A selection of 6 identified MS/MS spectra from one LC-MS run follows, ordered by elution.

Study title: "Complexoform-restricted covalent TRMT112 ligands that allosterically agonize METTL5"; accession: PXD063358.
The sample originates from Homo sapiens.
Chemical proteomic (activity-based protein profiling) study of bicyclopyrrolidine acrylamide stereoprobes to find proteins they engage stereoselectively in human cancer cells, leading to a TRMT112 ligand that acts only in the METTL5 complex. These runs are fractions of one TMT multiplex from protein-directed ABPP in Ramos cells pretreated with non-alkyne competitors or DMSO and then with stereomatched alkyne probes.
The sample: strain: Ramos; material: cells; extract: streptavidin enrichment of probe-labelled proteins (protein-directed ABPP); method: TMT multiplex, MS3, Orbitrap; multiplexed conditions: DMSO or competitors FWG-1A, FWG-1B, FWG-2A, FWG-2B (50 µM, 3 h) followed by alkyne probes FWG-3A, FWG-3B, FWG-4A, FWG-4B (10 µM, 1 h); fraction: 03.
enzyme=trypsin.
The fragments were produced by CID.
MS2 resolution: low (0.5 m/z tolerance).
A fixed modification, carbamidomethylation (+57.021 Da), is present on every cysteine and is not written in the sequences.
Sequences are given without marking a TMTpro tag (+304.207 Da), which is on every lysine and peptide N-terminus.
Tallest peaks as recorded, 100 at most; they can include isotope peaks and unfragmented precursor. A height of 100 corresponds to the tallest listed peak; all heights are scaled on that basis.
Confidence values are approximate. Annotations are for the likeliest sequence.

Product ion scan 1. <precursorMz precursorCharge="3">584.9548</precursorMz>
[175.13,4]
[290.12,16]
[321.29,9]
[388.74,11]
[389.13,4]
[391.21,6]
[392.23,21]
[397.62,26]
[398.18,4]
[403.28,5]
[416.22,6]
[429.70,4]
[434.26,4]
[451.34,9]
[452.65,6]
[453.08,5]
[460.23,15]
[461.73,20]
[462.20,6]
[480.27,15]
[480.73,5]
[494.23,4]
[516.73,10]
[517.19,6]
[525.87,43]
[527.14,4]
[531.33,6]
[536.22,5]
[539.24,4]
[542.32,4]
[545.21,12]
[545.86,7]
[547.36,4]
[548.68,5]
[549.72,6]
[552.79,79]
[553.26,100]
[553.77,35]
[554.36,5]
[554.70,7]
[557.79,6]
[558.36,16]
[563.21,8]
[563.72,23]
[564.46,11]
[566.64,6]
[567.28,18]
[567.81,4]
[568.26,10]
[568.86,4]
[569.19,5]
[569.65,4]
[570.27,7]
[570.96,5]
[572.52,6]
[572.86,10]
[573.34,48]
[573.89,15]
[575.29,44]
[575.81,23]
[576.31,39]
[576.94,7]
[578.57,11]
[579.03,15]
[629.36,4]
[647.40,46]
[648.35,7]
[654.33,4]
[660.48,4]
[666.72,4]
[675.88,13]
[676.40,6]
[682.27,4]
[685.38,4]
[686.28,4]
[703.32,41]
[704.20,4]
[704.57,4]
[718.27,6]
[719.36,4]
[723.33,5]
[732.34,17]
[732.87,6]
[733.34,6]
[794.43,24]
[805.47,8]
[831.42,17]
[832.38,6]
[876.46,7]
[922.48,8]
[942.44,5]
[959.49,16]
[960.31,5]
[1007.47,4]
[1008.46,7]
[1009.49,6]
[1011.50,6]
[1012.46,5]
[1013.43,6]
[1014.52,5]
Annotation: b4 or b9^2+ at 647.40, y5 at 575.29, b7^2+ at 525.87, y6 at 703.32, b5 at 794.43, b1 at 392.23, b6^2+ at 461.73, y7 at 831.42, b11^2+ at 732.34, y8 at 959.49, y2 at 290.12, b3-H2O at 558.36, y8^2+ at 480.27, y4 at 460.23, parent-H2O^3+ at 579.03, b10^2+ at 675.88, y9-NH3^2+ or y9-H2O^2+ at 545.21, b7-H2O^2+ at 516.73, b6 at 922.48, y7^2+ at 416.22, y7 isotope at 832.38, y3 at 403.28, y8 isotope at 960.31, y1 at 175.13, y6 isotope at 704.20, b4-H2O at 629.36
Peptide call: SPSAM(+15.99)QQQDGLDR - 0.99
Theoretical neutral mass: 1751.8433 Da | Error: -0.4 ppm | Matched intensity: 36% | Cleavages seen: 9 of 12 | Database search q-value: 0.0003

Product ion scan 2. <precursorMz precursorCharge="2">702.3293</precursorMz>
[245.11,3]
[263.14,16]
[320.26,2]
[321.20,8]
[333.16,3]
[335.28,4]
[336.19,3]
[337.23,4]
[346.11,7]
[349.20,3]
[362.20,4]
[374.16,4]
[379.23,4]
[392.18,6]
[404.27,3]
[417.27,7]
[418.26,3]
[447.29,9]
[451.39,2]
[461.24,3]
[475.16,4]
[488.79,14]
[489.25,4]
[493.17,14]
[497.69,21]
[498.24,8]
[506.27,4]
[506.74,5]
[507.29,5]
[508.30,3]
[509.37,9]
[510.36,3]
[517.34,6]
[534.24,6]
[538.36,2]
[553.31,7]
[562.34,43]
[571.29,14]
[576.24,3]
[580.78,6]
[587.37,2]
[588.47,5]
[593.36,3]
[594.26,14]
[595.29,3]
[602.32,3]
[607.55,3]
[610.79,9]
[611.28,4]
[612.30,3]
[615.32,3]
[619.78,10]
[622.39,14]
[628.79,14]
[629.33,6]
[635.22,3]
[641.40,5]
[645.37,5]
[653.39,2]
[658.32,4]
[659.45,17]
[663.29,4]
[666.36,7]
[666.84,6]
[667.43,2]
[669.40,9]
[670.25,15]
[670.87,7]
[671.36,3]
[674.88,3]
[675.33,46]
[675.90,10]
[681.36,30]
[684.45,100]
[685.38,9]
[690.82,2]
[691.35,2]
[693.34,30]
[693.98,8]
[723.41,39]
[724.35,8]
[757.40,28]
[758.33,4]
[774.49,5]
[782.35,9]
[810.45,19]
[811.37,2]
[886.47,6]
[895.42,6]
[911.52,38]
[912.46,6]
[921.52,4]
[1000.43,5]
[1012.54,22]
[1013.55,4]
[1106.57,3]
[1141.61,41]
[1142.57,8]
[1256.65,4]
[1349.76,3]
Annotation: b8 at 1141.61, b4 at 723.41, b6 at 911.52, parent-H2O^2+ at 693.34, y6 at 681.36, b7 at 1012.54, b5 at 810.45, y2 at 263.14, y4 at 493.17, b3 at 622.39, y5 at 594.26, b2 at 509.37, y7 at 782.35, b8 isotope at 1142.57, b4 isotope at 724.35, b6 isotope at 912.46, y3 at 392.18, y8 at 895.42, b7 isotope at 1013.55, y3-H2O at 374.16, b1 at 362.20, y4-H2O at 475.16, y6-H2O at 663.29, b9 at 1256.65, b2 isotope at 510.36, y5-H2O at 576.24, y2-H2O at 245.11, y5 isotope at 595.29, b5 isotope at 811.37
Peptide call: GM(+15.99)LTSTTEDE - 0.99
Theoretical neutral mass: 1402.6458 Da | Error: -1.3 ppm | Matched intensity: 38% | Cleavages seen: 9 of 9 | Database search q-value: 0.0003

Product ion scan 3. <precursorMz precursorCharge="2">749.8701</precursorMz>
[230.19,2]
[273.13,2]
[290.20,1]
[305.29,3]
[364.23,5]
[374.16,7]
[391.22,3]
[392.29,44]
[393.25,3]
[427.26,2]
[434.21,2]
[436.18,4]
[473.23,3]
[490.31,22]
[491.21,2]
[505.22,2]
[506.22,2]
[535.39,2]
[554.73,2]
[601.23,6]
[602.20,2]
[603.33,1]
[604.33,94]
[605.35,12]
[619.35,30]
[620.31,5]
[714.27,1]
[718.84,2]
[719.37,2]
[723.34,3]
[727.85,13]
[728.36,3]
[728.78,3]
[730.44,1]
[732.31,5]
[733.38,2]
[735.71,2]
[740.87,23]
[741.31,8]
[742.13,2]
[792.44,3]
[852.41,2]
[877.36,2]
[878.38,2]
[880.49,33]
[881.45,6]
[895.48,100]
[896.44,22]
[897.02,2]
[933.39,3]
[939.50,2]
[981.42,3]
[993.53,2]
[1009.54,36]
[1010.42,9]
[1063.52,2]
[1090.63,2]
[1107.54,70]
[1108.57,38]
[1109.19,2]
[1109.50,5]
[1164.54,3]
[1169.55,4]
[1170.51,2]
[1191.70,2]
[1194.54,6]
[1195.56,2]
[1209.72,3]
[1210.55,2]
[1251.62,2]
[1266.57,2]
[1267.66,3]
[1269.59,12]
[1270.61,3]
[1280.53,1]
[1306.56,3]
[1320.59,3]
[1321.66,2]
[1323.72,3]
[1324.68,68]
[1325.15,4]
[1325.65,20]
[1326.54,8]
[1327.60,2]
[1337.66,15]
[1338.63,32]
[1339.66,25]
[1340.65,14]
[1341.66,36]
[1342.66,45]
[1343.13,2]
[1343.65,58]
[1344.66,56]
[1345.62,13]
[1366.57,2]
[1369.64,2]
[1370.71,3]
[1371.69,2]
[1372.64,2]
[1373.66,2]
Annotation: y7 at 895.48, b3 at 604.33, y9 at 1107.54, b9 at 1324.68, b1 at 392.29, b6 at 1009.54, b5 at 880.49, y5 at 619.35, parent-H2O^2+ at 740.87, y4 at 490.31, y7 isotope at 896.44, b3 isotope at 605.35, y3-NH3 at 374.16, b5 isotope at 881.45, y5 isotope at 620.31, a1 at 364.23, b1 isotope at 393.25, y3 at 391.22, b9-H2O at 1306.56, y4-NH3 at 473.23, b8 at 1209.72, y7-H2O at 877.36, y4 isotope at 491.21, b7-H2O at 1090.63, b8 isotope at 1210.55, y2 at 290.20
Peptide call: SPDFEEVTDR - 0.99
Theoretical neutral mass: 1497.7272 Da | Error: -1.0 ppm | Matched intensity: 53% | Cleavages seen: 7 of 9 | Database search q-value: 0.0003

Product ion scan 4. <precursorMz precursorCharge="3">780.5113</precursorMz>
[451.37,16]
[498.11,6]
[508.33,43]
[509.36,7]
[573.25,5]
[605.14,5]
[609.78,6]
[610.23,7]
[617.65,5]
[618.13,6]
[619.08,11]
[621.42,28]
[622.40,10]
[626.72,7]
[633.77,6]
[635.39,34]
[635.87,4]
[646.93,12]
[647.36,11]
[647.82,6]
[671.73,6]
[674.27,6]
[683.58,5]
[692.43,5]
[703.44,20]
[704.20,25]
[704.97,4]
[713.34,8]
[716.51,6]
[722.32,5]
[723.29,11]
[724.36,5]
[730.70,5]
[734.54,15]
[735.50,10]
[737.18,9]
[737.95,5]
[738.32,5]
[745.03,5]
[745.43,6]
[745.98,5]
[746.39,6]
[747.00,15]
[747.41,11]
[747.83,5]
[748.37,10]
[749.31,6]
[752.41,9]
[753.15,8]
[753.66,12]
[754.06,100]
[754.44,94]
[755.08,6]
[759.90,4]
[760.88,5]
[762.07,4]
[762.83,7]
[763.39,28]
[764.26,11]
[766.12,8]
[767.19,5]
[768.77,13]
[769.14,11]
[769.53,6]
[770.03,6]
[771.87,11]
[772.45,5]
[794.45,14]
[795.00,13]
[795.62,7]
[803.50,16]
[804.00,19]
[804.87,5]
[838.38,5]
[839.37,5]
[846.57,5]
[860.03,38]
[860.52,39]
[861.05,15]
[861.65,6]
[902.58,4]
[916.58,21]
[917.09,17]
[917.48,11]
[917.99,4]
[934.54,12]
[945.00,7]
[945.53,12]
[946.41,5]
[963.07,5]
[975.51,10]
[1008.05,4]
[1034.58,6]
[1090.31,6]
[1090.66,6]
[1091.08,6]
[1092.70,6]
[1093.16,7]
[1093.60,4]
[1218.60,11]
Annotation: y2 at 508.33, b10^2+ at 860.52, y3 at 621.42, b7^2+ at 703.44, b9^2+ at 804.00, b11^2+ at 917.09, y1 at 451.37, y4 at 734.54, b8^2+ at 747.00, b6^2+ at 646.93, y6 at 934.54, y3 isotope at 622.40, y2 isotope at 509.36, y11^2+ at 745.43, y4-H2O at 716.51
Peptide call: KLINSQISLLIGK - 0.99
Theoretical neutral mass: 2338.5133 Da | Error: -0.5 ppm | Matched intensity: 23% | Cleavages seen: 8 of 12 | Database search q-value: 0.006

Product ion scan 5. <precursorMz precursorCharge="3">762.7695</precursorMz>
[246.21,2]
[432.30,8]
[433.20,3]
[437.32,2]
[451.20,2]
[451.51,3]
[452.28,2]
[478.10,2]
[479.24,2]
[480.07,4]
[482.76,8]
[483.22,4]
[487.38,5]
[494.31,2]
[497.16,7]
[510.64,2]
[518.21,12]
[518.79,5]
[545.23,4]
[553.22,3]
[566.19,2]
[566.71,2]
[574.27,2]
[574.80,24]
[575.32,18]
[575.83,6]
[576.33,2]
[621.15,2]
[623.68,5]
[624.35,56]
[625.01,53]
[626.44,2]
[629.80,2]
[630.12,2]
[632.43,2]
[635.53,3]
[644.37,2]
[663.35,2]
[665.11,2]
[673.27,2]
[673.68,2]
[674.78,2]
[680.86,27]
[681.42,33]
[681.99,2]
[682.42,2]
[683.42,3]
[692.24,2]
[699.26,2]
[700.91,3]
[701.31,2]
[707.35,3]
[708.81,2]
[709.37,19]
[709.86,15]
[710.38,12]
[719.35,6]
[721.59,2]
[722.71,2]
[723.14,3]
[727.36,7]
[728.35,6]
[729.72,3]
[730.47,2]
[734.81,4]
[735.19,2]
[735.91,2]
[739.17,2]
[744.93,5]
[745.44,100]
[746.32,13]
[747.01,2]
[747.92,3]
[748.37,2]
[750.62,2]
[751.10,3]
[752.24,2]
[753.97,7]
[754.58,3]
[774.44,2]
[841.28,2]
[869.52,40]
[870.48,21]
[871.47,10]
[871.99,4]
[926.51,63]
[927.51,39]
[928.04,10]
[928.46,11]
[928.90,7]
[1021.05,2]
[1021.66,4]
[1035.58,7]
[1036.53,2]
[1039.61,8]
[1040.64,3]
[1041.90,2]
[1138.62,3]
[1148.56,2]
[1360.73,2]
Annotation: y8 at 926.51, b9^2+ at 624.35, y7 at 869.52, y8 isotope at 927.51, b10^2+ at 680.86, b8^2+ at 574.80, y7 isotope at 870.48, b11^2+ or a4 at 709.37, b7^2+ at 518.21, b15^2+ at 928.04, y9 at 1039.61, b6^2+ at 482.76, y3 at 432.30, b7 at 1035.58, b4-H2O at 719.35, y4 at 545.23, y9 isotope at 1040.64, y10 at 1138.62, y3 isotope at 433.20, b2 at 553.22, b7 isotope at 1036.53, b16^2+ at 1021.05, b10 at 1360.73, b8 at 1148.56
Peptide call: M(+15.99)TPSNIAIVLGPNLLWAR - 0.99
Theoretical neutral mass: 2285.2890 Da | Error: -1.0 ppm | Matched intensity: 45% | Cleavages seen: 10 of 17 | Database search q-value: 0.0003

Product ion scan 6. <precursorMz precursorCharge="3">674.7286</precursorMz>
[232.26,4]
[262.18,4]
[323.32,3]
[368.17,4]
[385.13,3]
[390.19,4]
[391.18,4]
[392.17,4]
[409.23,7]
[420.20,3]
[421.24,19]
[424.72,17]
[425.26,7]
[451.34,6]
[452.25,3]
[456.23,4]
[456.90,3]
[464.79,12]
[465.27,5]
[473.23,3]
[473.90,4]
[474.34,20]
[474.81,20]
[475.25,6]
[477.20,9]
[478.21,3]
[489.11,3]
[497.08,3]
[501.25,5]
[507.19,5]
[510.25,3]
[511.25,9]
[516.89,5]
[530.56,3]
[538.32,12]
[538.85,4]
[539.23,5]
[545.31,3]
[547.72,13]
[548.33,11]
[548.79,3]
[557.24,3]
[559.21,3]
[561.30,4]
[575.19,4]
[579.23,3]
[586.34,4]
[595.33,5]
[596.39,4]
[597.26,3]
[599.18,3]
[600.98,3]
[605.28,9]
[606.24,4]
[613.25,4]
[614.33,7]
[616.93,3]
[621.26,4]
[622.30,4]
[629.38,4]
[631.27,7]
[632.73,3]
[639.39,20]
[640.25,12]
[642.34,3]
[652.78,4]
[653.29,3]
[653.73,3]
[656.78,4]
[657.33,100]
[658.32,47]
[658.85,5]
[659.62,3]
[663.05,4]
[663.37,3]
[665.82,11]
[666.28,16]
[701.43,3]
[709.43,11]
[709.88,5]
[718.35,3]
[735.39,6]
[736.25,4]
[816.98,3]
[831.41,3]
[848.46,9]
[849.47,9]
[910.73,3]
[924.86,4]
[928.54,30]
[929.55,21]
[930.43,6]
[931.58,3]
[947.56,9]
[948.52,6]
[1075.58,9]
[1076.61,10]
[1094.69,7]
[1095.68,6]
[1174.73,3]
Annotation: y8 at 928.54, b6^2+ at 474.34, b5^2+ at 424.72, b7^2+ at 547.72, y9^2+ at 538.32, y8^2+ at 464.79, b10^2+ at 709.43, b7-H2O at 1076.61, b6 at 947.56, y5 at 605.28, y9 at 1075.58, y4 at 477.20, b5 at 848.46, b7 at 1094.69, b6 isotope at 948.52, b4 at 735.39, b7 isotope at 1095.68, b3 at 622.30, y3 at 390.19, y5 isotope at 606.24, b4 isotope at 736.25, y2 at 262.18, y7 at 831.41, y4 isotope at 478.21, y6 at 718.35, y10 at 1174.73
Peptide call: M(+15.99)GLLLVFPLIQSQSR - 0.99
Theoretical neutral mass: 2021.1668 Da | Error: -1.4 ppm | Matched intensity: 30% | Cleavages seen: 11 of 14 | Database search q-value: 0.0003